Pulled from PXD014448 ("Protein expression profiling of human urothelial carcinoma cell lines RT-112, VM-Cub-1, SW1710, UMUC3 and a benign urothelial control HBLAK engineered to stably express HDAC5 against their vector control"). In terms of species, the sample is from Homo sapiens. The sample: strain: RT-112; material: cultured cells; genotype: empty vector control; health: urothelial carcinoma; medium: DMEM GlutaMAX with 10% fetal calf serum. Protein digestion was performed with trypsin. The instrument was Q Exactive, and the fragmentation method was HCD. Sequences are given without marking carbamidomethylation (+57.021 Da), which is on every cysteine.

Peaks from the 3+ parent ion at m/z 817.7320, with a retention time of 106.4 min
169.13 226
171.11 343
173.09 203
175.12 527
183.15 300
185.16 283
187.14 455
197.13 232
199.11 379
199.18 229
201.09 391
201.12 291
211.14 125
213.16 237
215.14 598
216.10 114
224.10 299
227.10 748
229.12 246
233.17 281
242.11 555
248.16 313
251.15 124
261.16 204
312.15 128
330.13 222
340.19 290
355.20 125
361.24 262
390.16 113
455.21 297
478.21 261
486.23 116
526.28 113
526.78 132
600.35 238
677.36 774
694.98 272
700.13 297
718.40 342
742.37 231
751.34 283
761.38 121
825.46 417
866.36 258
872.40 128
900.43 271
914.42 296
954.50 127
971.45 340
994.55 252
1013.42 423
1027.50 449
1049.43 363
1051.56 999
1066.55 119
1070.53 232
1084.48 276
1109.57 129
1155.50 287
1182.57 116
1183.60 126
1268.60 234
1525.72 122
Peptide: VAN(deam)GQYSHLVLLAAFDCIDDTK
Estimated confidence: 90%
Mods: deamidation on N3
Molecular formula: C108H167N27O36S
Calculated monoisotopic mass: 2450.1788 Da
Share of listed intensity explained: 20%
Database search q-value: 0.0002
Protein match: Pumilio homolog 3 (PUM3, Q15397)
Location: 394-415
Neutral mass: 2450.174 Da
Residues whose order the peaks leave open: V1-A2, N3-L9, C17-I18, T21-K22
What each peak is:
169.13 226 ?
171.11 343 b2
173.09 203 y3-H2O^2
175.12 527 ?
183.15 300 ?
185.16 283 ?
187.14 455 ?
197.13 232 ?
199.11 379 ?
199.18 229 ?
201.09 391 ?
201.12 291 ?
211.14 125 ?
213.16 237 ?
215.14 598 ?
216.10 114 ?
224.10 299 ?
227.10 748 ?
229.12 246 ?
233.17 281 ?
242.11 555 ?
248.16 313 y2
251.15 124 ?
261.16 204 ?
312.15 128 ?
330.13 222 ?
340.19 290 ?
355.20 125 ?
361.24 262 ?
390.16 113 ?
455.21 297 ?
478.21 261 y4
486.23 116 b9^2
526.28 113 ?
526.78 132 ?
600.35 238 ?
677.36 774 ?
694.98 272 ?
700.13 297 ?
718.40 342 ?
742.37 231 ?
751.34 283 y6
761.38 121 ?
825.46 417 ?
866.36 258 y7
872.40 128 ?
900.43 271 ?
914.42 296 ?
954.50 127 ?
971.45 340 b9
994.55 252 ?
1013.42 423 y8
1027.50 449 ?
1049.43 363 ?
1051.56 999 ?
1066.55 119 ?
1070.53 232 b10
1084.48 276 y9
1109.57 129 ?
1155.50 287 y10
1182.57 116 ?
1183.60 126 b11
1268.60 234 y11
1525.72 122 ?